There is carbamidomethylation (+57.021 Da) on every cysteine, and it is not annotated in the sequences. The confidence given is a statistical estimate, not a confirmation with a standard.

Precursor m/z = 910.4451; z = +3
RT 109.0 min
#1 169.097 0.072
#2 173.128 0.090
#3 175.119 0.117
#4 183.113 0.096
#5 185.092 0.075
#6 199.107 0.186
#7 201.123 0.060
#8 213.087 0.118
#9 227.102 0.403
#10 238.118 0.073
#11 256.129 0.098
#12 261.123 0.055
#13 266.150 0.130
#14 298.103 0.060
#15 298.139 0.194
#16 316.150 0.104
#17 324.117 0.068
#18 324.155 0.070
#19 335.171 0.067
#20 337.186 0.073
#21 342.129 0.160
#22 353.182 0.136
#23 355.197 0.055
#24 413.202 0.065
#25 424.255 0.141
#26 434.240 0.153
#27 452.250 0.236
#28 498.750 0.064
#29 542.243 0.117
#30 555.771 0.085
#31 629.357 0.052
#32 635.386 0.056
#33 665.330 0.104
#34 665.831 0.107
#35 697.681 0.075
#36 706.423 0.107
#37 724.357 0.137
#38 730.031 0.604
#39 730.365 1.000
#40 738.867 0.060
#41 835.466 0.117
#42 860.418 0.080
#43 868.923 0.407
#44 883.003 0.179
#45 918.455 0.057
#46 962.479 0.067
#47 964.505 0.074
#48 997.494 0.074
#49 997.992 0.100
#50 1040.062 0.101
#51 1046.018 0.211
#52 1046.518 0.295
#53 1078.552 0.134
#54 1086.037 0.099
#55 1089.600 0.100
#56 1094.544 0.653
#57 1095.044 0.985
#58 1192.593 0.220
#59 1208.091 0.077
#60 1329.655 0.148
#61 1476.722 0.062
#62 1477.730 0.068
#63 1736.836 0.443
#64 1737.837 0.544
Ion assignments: 175.119 y1; 635.386 y5; 706.423 y6; 835.466 y7; 964.505 y8; 1078.552 y9; 1192.593 y10; 1329.655 y11; 665.330 y11^2+; 1476.722 y12; 738.867 y12^2+; 1736.836 y14; 868.923 y14^2+; 918.455 y15^2+; 997.494 y17^2+; 1046.018 y18^2+; 1094.544 y19^2+; 201.123 b2; 316.150 b3; 413.202 b4; 542.243 b5; 1086.037 y19-NH3^2+; 183.113 b2-H2O; 298.139 b3-H2O; 173.128 a2; 169.097 int. PA; 185.092 int. DP-CO; 199.107 int. PE-CO; 213.087 int. DP; 227.102 int. PE; 238.118 int. PAS-H2O; 256.129 int. PAS; 261.123 int. PY; 266.150 int. PPA; 324.117 int. DPE-H2O; 324.155 int. PEP; 342.129 int. DPE; 353.182 int. PPAS; 355.197 int. PASV; 452.250 int. PPASV; 665.831 y11^2+ 13C; 997.992 y17^2+ 13C; 1046.518 y18^2+ 13C; 1095.044 y19^2+ 13C; 1477.730 y12 13C; 1737.837 y14 13C
Matches:
  VTDPEPPASVPYFHNNEEASLFLR (0.99)
Mods: none
Formula: C124H181N31O39
Monoisotopic mass: 2728.3133 Da
Share of listed intensity explained: 72%
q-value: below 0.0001
Protein's organism: Ruegeria pomeroyi

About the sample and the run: The study covers Alteromonas macleodii and Ruegeria pomeroyi DSS-3. Experimental condition: strain: DSS-3; material: cells; medium: acetate. Proteins were subjected to digestion with trypsin. Spectrometer: Orbitrap Fusion.